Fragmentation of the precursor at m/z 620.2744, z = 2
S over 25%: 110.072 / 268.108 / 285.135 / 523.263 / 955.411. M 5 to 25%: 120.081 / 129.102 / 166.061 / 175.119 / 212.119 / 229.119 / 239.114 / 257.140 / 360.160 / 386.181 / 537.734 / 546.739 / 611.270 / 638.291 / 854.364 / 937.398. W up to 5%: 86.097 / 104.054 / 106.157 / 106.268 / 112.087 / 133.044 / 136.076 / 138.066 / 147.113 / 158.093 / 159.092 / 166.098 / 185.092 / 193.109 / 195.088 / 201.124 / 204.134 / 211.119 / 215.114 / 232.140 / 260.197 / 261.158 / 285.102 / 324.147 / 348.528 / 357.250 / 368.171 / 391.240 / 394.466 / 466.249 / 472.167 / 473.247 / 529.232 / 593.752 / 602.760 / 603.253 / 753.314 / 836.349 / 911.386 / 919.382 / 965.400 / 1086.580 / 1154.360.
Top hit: FHTTDDGYAGR, secure
Chemical formula: C53H74N16O19 | Theoretical neutral mass: 1238.5316 Da | Intensity explained: 71% | Backbone bonds with an ion: 8 of 10 | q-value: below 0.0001 | Residues the ladder does not order: G7-A9
Peak labels: 175.119 (y1 +R) | 232.140 (y2 +G) | 523.263 (y5 +GYA) | 638.291 (y6 +D) | 753.314 (y7 +D) | 854.364 (y8 +T) | 955.411 (y9 +T) | 546.739 (y10(2+) +H) | 285.135 (b2 +FH) | 386.181 (b3 +T) | 158.093 (y1-NH3) | 215.114 (y2-NH3) | 836.349 (y8-H2O) | 937.398 (y9-H2O) | 537.734 (y10-H2O(2+)) | 368.171 (b3-H2O) | 257.140 (a2) | 611.270 (p-H2O(2+)) | 211.119 (int(HT-CO)) | 239.114 (int(HT)) | 110.072 (imm(H)) | 112.087 (imm(R-NH3)) | 120.081 (imm(F)) | 136.076 (imm(Y))

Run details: The proteins underwent trypsin digestion. Fragmentation | HCD.